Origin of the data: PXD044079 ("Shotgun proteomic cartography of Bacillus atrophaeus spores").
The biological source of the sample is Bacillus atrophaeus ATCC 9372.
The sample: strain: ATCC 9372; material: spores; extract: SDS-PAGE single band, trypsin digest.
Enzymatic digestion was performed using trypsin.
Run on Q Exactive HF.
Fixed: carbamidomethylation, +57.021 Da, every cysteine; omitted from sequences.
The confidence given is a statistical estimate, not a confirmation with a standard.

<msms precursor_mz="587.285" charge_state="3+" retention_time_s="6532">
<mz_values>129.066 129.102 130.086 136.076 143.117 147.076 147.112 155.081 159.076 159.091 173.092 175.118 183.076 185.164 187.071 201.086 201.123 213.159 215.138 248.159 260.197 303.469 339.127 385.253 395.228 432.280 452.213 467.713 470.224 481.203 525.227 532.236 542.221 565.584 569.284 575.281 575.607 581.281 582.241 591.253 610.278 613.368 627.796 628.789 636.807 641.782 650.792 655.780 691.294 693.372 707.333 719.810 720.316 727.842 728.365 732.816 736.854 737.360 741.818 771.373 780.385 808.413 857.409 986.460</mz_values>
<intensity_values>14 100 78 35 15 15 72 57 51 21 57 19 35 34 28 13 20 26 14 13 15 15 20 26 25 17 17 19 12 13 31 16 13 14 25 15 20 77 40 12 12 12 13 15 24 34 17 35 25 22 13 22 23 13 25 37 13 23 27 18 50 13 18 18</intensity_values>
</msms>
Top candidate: EASSLVLVDDNFATIK + a calcium ion in place of two protons (+37.947 Da) (site open) 40%
Peak labels:
129.102	y1-H2O
130.086	y1-NH3
147.112	y1
173.092	a2
183.076	b2-H2O
201.086	b2
260.197	y2
432.280	y4
470.224	b5-H2O
481.203	y8(2+)
569.284	b6-H2O
581.281	prec-H2O(3+)
627.796	y11-H2O(2+)
636.807	y11(2+)
728.365	y13-NH3(2+)
771.373	y14-H2O(2+)
780.385	y14(2+)
808.413	y7